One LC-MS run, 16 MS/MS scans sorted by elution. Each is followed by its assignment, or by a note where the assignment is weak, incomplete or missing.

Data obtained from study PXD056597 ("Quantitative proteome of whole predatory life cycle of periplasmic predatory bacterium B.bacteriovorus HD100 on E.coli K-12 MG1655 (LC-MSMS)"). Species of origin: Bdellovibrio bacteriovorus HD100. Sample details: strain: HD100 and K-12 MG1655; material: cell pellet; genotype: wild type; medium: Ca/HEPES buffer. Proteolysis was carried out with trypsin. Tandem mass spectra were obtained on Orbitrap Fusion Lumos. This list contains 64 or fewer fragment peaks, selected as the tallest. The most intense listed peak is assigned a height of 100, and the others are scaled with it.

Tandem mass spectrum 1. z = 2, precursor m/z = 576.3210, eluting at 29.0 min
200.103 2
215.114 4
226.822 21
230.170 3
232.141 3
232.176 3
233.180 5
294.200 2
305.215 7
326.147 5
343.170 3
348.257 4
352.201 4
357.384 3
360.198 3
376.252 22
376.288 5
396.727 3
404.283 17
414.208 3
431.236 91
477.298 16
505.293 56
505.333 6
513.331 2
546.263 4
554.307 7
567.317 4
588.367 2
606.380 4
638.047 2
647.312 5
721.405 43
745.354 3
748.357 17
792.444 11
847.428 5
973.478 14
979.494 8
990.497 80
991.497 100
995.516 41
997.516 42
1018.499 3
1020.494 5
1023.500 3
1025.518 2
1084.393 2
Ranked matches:
* (tmtpro)-VTTDAQGR [near certain, 99%]
Peak assignments: y2-NH3 (215.11), y2 (232.14), cleaved tag (305.22), y3-NH3 (343.17), y3 (360.20), a1 (376.29), b1 (404.28), y4-NH3 (414.21), y4 (431.24), b2 (505.33), y5 (546.26), precursor-H2O^2 (567.32), b3-H2O (588.37), b3 (606.38), y6 (647.31), b4 (721.41), y7 (748.36), b5 (792.44)

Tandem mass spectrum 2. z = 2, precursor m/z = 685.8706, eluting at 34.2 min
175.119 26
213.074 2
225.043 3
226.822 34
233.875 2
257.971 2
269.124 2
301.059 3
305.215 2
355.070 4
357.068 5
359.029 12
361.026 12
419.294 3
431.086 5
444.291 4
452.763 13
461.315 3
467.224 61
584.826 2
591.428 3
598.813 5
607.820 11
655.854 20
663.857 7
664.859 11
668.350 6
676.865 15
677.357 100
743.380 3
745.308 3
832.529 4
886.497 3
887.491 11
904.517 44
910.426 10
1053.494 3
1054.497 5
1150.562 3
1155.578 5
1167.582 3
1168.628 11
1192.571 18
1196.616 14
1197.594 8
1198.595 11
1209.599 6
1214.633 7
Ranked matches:
* (tmtpro)-RLNTDYER [toss-up, 50%]
* something else [toss-up, 50%]
Peak assignments: y1 (175.12), cleaved tag (305.22), b5^2 (452.76), b1 (461.32), y3 (467.22), b7^2 (598.81), precursor-H2O^2 (676.87), precursor-NH3^2 (677.36), b5-H2O (886.50), b5-NH3 (887.49), b5 (904.52), y7 (910.43), a7 (1168.63), b7 (1196.62)

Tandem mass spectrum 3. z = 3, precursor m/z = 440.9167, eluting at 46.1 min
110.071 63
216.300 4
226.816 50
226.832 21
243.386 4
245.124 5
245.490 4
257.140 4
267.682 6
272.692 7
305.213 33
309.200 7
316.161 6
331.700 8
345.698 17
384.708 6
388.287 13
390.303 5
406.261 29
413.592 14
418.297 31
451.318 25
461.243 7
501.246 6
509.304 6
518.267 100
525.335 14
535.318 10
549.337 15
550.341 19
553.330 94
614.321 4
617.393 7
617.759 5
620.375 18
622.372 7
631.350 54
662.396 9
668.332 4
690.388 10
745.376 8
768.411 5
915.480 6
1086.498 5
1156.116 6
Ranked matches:
* (tmtpro)-TFHLGGAASR [toss-up, 50%]
* (tmtpro)-TFHIGGAASR [toss-up, 50%]
Peak assignments, assuming the first: imm(H) (110.07), y2-NH3 (245.12), cleaved tag (305.21), y3-NH3 (316.16), b3^2 (345.70), y8^2 (384.71), b1 (406.26), y5 (461.24), y6-NH3 (501.25), y6 (518.27), a2 (525.34), b2-H2O (535.32), b2 (553.33), y7-NH3 (614.32), y7 (631.35), a3 (662.40), b3 (690.39), y8 (768.41), y9 (915.48)

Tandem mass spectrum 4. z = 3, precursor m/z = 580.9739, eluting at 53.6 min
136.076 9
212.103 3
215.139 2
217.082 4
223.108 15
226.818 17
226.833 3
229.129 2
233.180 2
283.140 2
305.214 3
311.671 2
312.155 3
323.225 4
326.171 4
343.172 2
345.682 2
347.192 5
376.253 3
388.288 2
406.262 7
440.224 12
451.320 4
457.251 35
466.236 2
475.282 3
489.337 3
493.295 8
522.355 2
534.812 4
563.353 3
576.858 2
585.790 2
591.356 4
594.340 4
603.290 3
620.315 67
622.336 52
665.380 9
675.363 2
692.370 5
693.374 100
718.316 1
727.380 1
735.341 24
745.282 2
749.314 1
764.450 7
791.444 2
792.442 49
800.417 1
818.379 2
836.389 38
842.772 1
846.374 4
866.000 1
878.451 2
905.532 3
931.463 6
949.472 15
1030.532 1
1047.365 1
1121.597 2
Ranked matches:
* (tmtpro)-TSEAVLTDYPNAR [near certain, 99%]
Peak assignments: imm(Y) (136.08), int PN (212.10), int LT (215.14), int SE (217.08), y4^2 (229.13), int PNA (283.14), cleaved tag (305.21), y3-NH3 (343.17), b1 (406.26), y4-NH3 (440.22), y4 (457.25), y8-H2O^2 (466.24), b2-H2O (475.28), b2 (493.30), a3 (594.34), y5-NH3 (603.29), y5 (620.32), b3 (622.34), a4 (665.38), b4-H2O (675.36), b4 (693.37), y6-NH3 (718.32), y6 (735.34), a5 (764.45), b5 (792.44), y7-H2O (818.38), y7 (836.39), b6 (905.53), y8-H2O (931.46), y8 (949.47), y9-H2O (1030.53), b8 (1121.60)

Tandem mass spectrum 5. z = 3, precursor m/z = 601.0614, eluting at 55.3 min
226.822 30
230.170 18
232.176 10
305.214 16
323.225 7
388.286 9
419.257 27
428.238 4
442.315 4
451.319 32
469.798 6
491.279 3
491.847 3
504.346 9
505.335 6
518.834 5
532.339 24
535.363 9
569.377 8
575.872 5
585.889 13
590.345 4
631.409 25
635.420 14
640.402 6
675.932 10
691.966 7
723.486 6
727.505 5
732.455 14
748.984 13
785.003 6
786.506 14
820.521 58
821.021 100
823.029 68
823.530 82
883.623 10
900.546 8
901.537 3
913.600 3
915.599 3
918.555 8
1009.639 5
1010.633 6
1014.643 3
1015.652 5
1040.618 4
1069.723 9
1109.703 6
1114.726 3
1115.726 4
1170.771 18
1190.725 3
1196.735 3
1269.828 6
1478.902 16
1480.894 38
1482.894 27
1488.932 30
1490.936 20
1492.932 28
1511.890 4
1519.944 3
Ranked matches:
* (tmtpro)-NIVTSVK(tmtpro)K(tmtpro) [near certain, 99%]
Peak assignments: cleaved tag (305.21), b1 (419.26), y2^2 (442.32), y1 (451.32), y3^2 (491.85), a2 (504.35), b2 (532.34), y4^2 (535.36), y5^2 (585.89), b3 (631.41), y6^2 (635.42), b7^2 (675.93), y7^2 (691.97), b4 (732.46), y2 (883.62), b6-H2O (900.55), b6-NH3 (901.54), b6 (918.56), y4 (1069.72), y5 (1170.77), y6 (1269.83)

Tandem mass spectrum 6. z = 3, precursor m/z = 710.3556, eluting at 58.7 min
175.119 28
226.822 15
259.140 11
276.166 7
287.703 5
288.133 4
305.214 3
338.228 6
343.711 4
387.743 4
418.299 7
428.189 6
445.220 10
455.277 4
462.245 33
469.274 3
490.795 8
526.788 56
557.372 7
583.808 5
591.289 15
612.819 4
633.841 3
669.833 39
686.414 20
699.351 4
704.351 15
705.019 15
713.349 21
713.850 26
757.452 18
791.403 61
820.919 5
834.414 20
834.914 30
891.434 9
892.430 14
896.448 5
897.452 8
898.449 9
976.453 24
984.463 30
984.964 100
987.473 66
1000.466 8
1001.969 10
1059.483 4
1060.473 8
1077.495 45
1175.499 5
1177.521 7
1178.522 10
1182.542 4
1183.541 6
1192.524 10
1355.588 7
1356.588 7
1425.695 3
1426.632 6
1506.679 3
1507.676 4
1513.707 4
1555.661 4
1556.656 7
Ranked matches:
* (tmtpro)-LREAYDNGDSIEWTR [near certain, 99%]
Peak assignments: y1 (175.12), y2-NH3 (259.14), y2 (276.17), b2^2 (287.70), int WT (288.13), cleaved tag (305.21), b3-NH3^2 (343.71), b4^2 (387.74), b1 (418.30), y3-NH3 (445.22), y3 (462.25), b5^2 (469.27), b6^2 (526.79), b2-NH3 (557.37), b7^2 (583.81), y4 (591.29), b9^2 (669.83), b3-NH3 (686.41), precursor-H2O^3 (704.35), b10^2 (713.35), b10^2 13C (713.85), b4-NH3 (757.45), y6 (791.40), b12^2 (834.41), b12^2 13C (834.91), y9-H2O (1059.48), y9-NH3 (1060.47), y9 (1077.50), y10-NH3 (1175.50), y10 (1192.52), y11 (1355.59), y11 13C (1356.59), b10 (1425.70), y12 (1426.63), y13 (1555.66), y13 13C (1556.66)

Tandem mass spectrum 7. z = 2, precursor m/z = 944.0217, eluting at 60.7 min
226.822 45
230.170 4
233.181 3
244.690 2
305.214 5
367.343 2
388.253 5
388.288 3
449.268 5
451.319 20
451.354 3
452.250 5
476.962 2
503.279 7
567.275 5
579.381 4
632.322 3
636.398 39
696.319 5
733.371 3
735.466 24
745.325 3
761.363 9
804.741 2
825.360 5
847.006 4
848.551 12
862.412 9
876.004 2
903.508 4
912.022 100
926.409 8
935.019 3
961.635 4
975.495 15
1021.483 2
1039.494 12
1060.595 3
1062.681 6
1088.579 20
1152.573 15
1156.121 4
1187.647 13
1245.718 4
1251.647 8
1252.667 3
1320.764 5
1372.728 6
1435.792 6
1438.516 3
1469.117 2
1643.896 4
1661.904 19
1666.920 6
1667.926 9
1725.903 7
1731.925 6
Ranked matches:
* (tmtpro)-M(ox)DEETLIVGQK(tmtpro) [near certain, 99%]
Peak assignments: cleaved tag (305.21), y1 (451.32), b1 (452.25), b2-CH4SO (503.28), b2 (567.28), y2 (579.38), b3-CH4SO (632.32), y3 (636.40), b3 (696.32), y4 (735.47), b4-CH4SO (761.36), b4 (825.36), y5 (848.55), b5-CH4SO (862.41), precursor-CH4SO^2 (912.02), b5 (926.41), precursor-H2O^2 (935.02), y6 (961.64), b6-CH4SO (975.50), b6-H2O (1021.48), b6 (1039.49), y7 (1062.68), b7-CH4SO (1088.58), b7 (1152.57), b8-CH4SO (1187.65), b8 (1251.65), y9 (1320.76), b10-CH4SO (1372.73), y10 (1435.79)

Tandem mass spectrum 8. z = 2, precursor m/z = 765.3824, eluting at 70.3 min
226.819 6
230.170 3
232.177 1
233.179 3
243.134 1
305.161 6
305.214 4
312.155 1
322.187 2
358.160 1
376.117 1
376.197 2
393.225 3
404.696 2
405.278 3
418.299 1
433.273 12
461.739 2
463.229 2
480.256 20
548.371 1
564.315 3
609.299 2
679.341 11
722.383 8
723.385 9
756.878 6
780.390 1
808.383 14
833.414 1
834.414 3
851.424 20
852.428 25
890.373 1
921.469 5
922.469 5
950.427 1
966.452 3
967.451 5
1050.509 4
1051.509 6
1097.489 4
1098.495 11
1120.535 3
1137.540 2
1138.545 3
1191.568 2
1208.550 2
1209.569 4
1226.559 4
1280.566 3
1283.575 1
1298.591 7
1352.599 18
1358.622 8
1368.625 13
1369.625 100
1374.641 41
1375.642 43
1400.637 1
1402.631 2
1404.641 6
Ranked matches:
* (tmtpro)-QMDELESAFR [near certain, 99%]
Peak assignments: y2-NH3 (305.16), cleaved tag (305.21), y2 (322.19), int DEL (358.16), int MDE (376.12), y3-NH3 (376.20), y3 (393.23), a1 (405.28), b1 (433.27), y4-NH3 (463.23), y4 (480.26), b2 (564.32), y5 (609.30), b3 (679.34), y6 (722.38), a4 (780.39), b4 (808.38), y7-H2O (833.41), y7 (851.42), b5 (921.47), b5 13C (922.47), y8 (966.45), b6 (1050.51), y9 (1097.49), b7 (1137.54)

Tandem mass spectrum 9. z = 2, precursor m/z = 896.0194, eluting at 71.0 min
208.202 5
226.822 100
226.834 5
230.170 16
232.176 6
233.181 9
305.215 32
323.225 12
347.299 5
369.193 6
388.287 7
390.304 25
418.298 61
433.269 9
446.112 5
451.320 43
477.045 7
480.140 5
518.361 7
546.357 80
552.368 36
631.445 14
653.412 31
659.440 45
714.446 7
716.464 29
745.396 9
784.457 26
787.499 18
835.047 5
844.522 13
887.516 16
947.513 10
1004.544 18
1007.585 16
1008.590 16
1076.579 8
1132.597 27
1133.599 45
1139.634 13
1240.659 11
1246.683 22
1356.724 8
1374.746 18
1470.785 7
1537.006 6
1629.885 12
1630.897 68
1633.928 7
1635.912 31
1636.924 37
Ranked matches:
* (tmtpro)-LQIGAGYMTTK(tmtpro) [near certain, 99%]
Peak assignments: cleaved tag (305.22), a1 (390.30), b1 (418.30), y1 (451.32), a2 (518.36), b2 (546.36), y2 (552.37), a3 (631.45), y3 (653.41), b3 (659.44), b4 (716.46), y4 (784.46), b5 (787.50), b6 (844.52), y5 (947.51), y6 (1004.54), b7 (1007.59), b7 13C (1008.59), y8 (1132.60), y10-NH3 (1356.72)

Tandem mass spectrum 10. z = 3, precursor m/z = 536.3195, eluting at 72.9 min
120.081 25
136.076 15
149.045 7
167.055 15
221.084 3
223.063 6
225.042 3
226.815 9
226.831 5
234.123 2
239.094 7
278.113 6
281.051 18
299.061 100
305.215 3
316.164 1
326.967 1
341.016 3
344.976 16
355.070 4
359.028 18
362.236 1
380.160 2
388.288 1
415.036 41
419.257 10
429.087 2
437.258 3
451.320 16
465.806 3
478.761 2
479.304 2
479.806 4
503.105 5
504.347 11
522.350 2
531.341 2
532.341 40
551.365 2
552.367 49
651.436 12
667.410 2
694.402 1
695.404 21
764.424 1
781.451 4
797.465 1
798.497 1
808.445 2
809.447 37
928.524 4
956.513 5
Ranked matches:
* (tmtpro)-GGIYNFVTK(tmtpro) [near certain, 99%]
Peak assignments: imm(F) (120.08), imm(Y) (136.08), int YN (278.11), cleaved tag (305.22), b1 (362.24), b2 (419.26), y1 (451.32), a3 (504.35), b3 (532.34), y2 (552.37), y3 (651.44), a4 (667.41), b4 (695.40), a5 (781.45), y4 (798.50), b5 (809.45), a6 (928.52), b6 (956.51)

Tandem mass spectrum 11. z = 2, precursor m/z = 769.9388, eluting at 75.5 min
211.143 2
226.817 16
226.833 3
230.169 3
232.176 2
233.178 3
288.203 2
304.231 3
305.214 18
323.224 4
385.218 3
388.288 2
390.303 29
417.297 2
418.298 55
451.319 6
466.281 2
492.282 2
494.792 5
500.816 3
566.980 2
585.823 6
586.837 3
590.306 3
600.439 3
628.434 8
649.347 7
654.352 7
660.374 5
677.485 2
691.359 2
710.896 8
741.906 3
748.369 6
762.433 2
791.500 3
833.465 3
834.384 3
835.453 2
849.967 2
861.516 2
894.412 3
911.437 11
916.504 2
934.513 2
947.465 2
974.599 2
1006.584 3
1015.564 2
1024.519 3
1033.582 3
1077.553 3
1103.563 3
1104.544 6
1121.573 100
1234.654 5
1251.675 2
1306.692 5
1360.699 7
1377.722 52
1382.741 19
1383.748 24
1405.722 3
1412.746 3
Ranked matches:
* (tmtpro)-LPIYGTGMNIR [near certain, 99%]
Peak assignments: int PI (211.14), y2 (288.20), cleaved tag (305.21), y3-NH3 (385.22), a1 (390.30), b1 (418.30), y5 (590.31), a3 (600.44), b3 (628.43), y6 (691.36), y7 (748.37), b4 (791.50), y8-NH3 (894.41), y8 (911.44), b7 (1006.58), y9 (1024.52), y10-H2O (1103.56), y10-NH3 (1104.54), y10 (1121.57), b9-NH3 (1234.65), b9 (1251.68)

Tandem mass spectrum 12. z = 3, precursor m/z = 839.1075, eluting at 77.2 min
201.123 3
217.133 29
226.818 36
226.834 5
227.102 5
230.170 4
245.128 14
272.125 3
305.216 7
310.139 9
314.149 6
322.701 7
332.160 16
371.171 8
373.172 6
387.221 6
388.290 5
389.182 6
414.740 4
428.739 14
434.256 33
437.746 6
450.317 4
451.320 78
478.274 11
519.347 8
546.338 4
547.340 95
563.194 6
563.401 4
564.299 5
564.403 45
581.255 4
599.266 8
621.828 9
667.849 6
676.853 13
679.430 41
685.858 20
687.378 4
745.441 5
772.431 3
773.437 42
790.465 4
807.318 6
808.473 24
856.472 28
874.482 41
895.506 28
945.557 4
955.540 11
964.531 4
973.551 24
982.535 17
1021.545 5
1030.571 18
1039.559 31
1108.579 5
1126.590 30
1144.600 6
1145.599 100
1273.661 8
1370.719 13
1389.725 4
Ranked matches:
* (tmtpro)-ELPETVGDPFSGSSEDLK(tmtpro) [near certain, 99%]
Peak assignments: int TV (201.12), int PF-CO (217.13), int PE (227.10), int PF (245.13), int VGD (272.13), cleaved tag (305.22), int PFS-H2O (314.15), int PFS (332.16), int TVGD (373.17), int PFSG (389.18), b1 (434.26), y1 (451.32), a2 (519.35), b2 (547.34), y2 (564.40), int PETVGD (599.27), y10-H2O^2 (676.85), y3 (679.43), y10^2 (685.86), a4 (745.44), b4 (773.44), y4-H2O (790.47), y4 (808.47), b5-H2O (856.47), b5 (874.48), y5 (895.51), a6 (945.56), b6-H2O (955.54), y6-H2O (964.53), b6 (973.55), y6 (982.54), y7-H2O (1021.55), b7 (1030.57), y7 (1039.56), y8-H2O (1108.58), y8 (1126.59), b8 (1145.60), y9 (1273.66), y10 (1370.72), b10 (1389.73)

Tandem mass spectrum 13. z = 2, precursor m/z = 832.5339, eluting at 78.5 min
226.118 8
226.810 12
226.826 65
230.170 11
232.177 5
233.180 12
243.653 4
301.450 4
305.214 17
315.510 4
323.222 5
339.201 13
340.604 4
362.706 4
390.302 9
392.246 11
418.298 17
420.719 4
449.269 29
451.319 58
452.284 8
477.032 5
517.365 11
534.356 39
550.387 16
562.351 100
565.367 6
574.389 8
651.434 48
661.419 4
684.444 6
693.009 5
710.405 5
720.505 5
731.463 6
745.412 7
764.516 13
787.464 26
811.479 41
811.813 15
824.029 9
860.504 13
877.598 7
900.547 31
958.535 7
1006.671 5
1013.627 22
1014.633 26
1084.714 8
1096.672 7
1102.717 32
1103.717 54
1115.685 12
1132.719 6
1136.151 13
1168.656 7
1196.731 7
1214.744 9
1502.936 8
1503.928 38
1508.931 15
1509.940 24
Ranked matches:
* (tmtpro)-SGLPQLITVK(tmtpro) [near certain, 99%]
Peak assignments: int PQ (226.12), cleaved tag (305.21), int LPQ (339.20), b1 (392.25), b2 (449.27), y1 (451.32), int LPQL (452.28), a3 (534.36), y2 (550.39), b3 (562.35), y3 (651.43), y4 (764.52), b5 (787.46), precursor-NH3^2 (824.03), y5 (877.60), b6 (900.55), b7 (1013.63), b7 13C (1014.63), y7-H2O (1084.71), b8-H2O (1096.67), y7 (1102.72), b9-NH3 (1196.73)

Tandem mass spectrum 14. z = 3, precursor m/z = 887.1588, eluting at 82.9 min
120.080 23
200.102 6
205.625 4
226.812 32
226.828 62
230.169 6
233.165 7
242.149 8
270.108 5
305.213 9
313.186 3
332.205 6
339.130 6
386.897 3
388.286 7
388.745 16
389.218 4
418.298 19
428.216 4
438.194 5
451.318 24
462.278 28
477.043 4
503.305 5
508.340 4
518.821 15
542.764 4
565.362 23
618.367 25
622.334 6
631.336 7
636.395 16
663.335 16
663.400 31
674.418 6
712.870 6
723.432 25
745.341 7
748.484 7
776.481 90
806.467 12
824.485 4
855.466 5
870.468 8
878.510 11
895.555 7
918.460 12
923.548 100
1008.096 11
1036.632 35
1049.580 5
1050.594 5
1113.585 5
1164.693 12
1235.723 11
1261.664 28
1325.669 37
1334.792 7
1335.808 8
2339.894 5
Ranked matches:
* (tmtpro)-LTSGLFIQAVPDGSVM(ox)SANK(tmtpro) [near certain, 99%]
Peak assignments: imm(F) (120.08), int QA (200.10), int IQ (242.15), int PDG (270.11), cleaved tag (305.21), int IQA (313.19), int FIQ (389.22), b1 (418.30), y1 (451.32), y2 (565.36), y10-CH4SO^2 (631.34), y3 (636.40), y10^2 (663.34), b4 (663.40), y11^2 (712.87), y4 (723.43), a5 (748.48), b5 (776.48), y5-CH4SO (806.47), y5 (870.47), a6 (895.56), b6 (923.55), b7 (1036.63), y8 (1113.59), b8 (1164.69), b9 (1235.72), y10-CH4SO (1261.66), y10 (1325.67), b10 (1334.79)

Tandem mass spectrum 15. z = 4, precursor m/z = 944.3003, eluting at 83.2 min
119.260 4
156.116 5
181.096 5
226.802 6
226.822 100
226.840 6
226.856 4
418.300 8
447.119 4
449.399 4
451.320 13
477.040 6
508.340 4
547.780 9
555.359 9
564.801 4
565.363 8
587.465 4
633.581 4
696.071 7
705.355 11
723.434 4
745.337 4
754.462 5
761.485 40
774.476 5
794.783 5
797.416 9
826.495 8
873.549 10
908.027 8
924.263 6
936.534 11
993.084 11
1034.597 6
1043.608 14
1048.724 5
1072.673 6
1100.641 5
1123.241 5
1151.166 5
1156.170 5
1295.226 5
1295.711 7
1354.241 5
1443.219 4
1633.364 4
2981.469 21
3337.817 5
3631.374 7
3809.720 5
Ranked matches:
* (tmtpro)-ITTGK(tmtpro)PTTVSGYGITITSSDLPTIPVNK(tmtpro) [very likely, 90%]
Peak assignments: b1 (418.30), y1 (451.32), b5^2 (555.36), y2 (565.36), b9^2 (754.46), y4 (761.49), b11^2 (826.50), b12^2 (908.03), b13^2 (936.53), b14^2 (993.08), b15-H2O^2 (1034.60), b15^2 (1043.61), y7 (1072.67), b20^2 (1295.23)

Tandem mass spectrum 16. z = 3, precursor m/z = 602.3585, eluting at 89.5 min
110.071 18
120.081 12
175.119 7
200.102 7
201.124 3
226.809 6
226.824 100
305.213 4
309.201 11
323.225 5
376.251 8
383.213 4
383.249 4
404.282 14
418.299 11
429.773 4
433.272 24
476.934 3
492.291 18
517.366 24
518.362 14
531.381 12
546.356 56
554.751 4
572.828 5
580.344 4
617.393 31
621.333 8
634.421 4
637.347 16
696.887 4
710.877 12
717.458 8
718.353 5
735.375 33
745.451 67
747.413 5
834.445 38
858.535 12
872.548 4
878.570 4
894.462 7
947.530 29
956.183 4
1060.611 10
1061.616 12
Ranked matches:
* (tmtpro)-AGIAQILVNEGFIR [near certain, 99%]
Peak assignments: imm(F) (120.08), y1 (175.12), int AQ (200.10), cleaved tag (305.21), b1 (376.25), b2 (433.27), y4 (492.29), a3 (518.36), b3 (546.36), b4 (617.39), y5 (621.33), a5 (717.46), y6-NH3 (718.35), y6 (735.38), b5 (745.45), y7 (834.45), b6 (858.54), y8 (947.53), y9 (1060.61), y9 13C (1061.62)